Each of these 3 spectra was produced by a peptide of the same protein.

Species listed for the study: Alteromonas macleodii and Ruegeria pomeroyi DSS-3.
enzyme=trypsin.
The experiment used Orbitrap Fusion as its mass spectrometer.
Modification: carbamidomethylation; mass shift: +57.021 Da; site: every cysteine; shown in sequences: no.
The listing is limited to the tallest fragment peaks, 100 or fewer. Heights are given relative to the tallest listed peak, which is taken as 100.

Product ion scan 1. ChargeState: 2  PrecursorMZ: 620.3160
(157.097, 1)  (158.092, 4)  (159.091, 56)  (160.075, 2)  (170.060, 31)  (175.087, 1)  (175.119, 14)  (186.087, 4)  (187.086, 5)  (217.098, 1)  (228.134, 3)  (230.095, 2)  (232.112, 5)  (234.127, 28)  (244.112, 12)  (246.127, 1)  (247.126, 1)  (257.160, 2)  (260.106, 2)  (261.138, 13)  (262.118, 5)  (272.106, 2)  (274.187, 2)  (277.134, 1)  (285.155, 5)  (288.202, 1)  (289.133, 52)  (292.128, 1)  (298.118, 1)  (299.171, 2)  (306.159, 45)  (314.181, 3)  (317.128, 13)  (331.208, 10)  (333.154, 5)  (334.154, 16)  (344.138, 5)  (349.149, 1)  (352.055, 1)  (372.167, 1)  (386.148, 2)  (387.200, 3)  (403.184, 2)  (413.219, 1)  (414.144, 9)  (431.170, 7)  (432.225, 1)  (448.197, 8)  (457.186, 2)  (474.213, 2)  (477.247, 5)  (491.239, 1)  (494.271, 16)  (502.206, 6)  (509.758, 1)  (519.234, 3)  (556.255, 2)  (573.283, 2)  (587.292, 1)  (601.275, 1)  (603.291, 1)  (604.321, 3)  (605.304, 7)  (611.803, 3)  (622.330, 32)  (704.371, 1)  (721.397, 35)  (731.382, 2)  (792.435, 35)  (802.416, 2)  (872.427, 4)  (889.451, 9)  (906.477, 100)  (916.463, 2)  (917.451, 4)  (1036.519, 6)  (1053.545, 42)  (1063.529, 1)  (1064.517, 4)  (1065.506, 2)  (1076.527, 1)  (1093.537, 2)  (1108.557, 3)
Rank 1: WFNAVQYGVR (prob. 0.99)
Peak assignments: 157.097 = internal-GV, 158.092 = y1-NH3, 159.091 = immonium W, 175.119 = y1, 186.087 = internal-NA, 228.134 = internal-VQ, 257.160 = y2-NH3, 262.118 = internal-FN, 274.187 = y2, 285.155 = internal-NAV, 292.128 = internal-QY, 299.171 = internal-AVQ, 306.159 = a2, 314.181 = y3-NH3, 331.208 = y3, 333.154 = internal-FNA, 334.154 = b2, 349.149 = internal-QYG, 431.170 = b3-NH3, 432.225 = internal-FNAV, 448.197 = b3, 477.247 = y4-NH3, 491.239 = a4, 494.271 = y4, 502.206 = b4-NH3, 519.234 = b4, 601.275 = b5-NH3, 605.304 = y5-NH3, 611.803 = parent-NH3²⁺, 622.330 = y5, 704.371 = y6-NH3, 721.397 = y6, 792.435 = y7, 889.451 = y8-NH3, 906.477 = y8, 1036.519 = y9-NH3, 1053.545 = y9, 1065.506 = b9

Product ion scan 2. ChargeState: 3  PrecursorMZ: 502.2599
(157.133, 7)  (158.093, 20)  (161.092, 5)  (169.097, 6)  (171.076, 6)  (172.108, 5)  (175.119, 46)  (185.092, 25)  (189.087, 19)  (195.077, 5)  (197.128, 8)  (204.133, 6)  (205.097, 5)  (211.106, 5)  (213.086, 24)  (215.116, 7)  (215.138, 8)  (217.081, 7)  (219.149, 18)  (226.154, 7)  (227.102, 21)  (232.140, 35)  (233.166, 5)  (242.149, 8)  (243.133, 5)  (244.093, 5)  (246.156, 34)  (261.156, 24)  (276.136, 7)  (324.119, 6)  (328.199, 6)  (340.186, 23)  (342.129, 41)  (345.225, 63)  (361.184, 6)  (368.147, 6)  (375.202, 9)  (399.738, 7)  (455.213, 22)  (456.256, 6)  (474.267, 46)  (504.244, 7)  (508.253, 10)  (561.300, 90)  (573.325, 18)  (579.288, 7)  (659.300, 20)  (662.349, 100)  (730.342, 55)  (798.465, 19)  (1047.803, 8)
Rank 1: DPELFGAITSELGR (prob. 0.99)
Peak assignments: 158.093 = y1-NH3, 161.092 = internal-TS-CO, 171.076 = internal-TS-H2O, 175.119 = y1, 185.092 = a2, 189.087 = internal-TS, 195.077 = b2-H2O, 197.128 = internal-IT-H2O, 205.097 = internal-FG, 213.086 = b2, 215.116 = y2-NH3, 215.138 = internal-IT, 217.081 = internal-SE, 227.102 = internal-PE, 232.140 = y2, 242.149 = internal-GAI, 243.133 = internal-EL, 276.136 = internal-FGA, 324.119 = b3-H2O, 328.199 = y3-NH3, 340.186 = internal-PEL, 342.129 = b3, 345.225 = y3, 455.213 = b4, 456.256 = y4-H2O, 474.267 = y4, 561.300 = y5, 573.325 = y11-H2O²⁺, 659.300 = b6, 662.349 = y6, 730.342 = b7

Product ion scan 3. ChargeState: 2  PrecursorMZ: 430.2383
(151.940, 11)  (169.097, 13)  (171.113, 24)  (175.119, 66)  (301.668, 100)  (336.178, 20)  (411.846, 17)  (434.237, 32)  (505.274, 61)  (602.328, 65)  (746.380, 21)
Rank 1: LGSPAGTTR (prob. 0.90)
Peak assignments: 169.097 = internal-PA, 171.113 = b2, 175.119 = y1, 301.668 = y6²⁺, 336.178 = y7-H2O²⁺, 434.237 = y4, 505.274 = y5, 602.328 = y6, 746.380 = y8

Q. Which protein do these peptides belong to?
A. Serine hydroxymethyltransferase (glyA1, Q5LPA8, Ruegeria pomeroyi).

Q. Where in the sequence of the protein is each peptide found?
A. DPELFGAITSELGR (19-32), WFNAVQYGVR (146-155), LGSPAGTTR (370-378).

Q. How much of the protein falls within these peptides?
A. 33 of 431 residues covered (8%).